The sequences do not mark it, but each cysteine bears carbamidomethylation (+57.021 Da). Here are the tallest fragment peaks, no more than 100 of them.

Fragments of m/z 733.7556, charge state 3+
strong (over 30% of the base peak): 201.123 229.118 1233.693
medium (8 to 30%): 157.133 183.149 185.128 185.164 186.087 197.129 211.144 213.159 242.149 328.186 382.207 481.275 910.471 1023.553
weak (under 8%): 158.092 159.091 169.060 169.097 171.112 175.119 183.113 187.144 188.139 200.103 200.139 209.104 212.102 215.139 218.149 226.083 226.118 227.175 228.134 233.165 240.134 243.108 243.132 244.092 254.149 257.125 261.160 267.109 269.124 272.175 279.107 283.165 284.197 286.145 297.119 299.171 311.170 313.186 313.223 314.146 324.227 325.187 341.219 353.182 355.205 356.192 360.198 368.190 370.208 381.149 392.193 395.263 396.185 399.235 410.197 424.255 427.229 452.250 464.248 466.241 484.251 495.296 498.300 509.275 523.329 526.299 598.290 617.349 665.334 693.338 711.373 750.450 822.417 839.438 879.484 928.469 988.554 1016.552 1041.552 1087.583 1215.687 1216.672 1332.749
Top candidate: DLVLGQGALVPLLAQLNEHAK - 0.99
Theoretical neutral mass: 2198.2423 Da
Error: +1.2 ppm
Backbone bonds with an ion: 12 of 20
Interpreted peaks: y2+ = 218.149, y3+ = 355.205, y4+ = 484.251, y5+ = 598.290, y6+ = 711.373, y6++ = 356.192, y7+ = 839.438, y8+ = 910.471, y9+ = 1023.553, y11+ = 1233.693, y11++ = 617.349, y12+ = 1332.749, b2+ = 229.118, b3+ = 328.186, y2-H2O+ = 200.139, y4-H2O+ = 466.241, y7-NH3+ = 822.417, y11-H2O+ = 1215.687, y11-NH3+ = 1216.672, a2+ = 201.123, int. AL-CO = 157.133, int. GQ-CO = 158.092, int. LG = 171.112, int. PL-CO = 183.149, int. AL = 185.128, int. LV-CO = 185.164, int. GQ = 186.087, int. VP = 197.129, int. AQ = 200.103, int. HA = 209.104, int. PL = 211.144, int. LV = 213.159, int. NE-H2O = 226.083, int. LL = 227.175, int. LN = 228.134, int. QL = 242.149, int. GQG = 243.108, int. NE = 244.092, int. QGA = 257.125, int. EH = 267.109, int. ALV = 284.197, int. LGQ = 299.171, int. LAQ = 313.186, int. GQGA = 314.146, int. PLL = 324.227, int. GALV = 341.219, int. QGAL = 370.208, int. NEH = 381.149, int. PLLA = 395.263, int. AQLN = 427.229

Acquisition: Digestion: trypsin. The fragmentation method was HCD.